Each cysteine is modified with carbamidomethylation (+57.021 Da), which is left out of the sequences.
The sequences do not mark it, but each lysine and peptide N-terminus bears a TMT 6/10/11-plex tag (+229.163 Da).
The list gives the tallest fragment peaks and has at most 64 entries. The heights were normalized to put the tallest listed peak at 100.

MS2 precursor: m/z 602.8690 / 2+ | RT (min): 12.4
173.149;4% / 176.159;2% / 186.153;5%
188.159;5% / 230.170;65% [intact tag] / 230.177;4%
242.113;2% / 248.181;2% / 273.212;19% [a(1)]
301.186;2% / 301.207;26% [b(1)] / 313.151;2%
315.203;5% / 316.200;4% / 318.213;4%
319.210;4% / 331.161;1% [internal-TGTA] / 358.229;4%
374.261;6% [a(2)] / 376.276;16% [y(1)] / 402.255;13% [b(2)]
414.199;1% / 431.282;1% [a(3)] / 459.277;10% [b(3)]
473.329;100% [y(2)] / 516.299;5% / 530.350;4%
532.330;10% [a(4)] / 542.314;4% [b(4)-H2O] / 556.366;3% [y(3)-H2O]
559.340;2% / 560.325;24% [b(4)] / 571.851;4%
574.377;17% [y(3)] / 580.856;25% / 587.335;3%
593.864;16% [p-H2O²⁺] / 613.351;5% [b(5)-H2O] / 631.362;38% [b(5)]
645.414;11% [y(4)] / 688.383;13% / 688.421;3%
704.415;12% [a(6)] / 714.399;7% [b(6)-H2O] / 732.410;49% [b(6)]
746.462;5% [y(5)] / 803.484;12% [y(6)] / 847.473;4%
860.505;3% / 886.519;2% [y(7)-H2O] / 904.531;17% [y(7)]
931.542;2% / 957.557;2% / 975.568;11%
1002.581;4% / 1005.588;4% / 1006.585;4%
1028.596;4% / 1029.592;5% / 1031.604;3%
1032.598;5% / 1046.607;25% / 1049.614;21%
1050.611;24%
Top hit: ATGTATPK [confident, 99%]
Monoisotopic mass: 1203.7229 Da | Precursor mass error: +0.5 ppm | Bonds covered: 7 of 7 | Source protein: Histone H1.4 (H1-4, P15865) | Protein positions: 141-148 | Neutral mass: 1203.723 Da

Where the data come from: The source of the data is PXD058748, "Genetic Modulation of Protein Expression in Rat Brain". Sampled organism(s): Rattus norvegicus. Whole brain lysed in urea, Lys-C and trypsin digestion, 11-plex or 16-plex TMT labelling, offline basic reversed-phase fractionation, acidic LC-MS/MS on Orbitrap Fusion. Experimental condition: material: whole brain. Proteins were digested with trypsin. The fragmentation method was HCD, and the measurements were made on Orbitrap Fusion.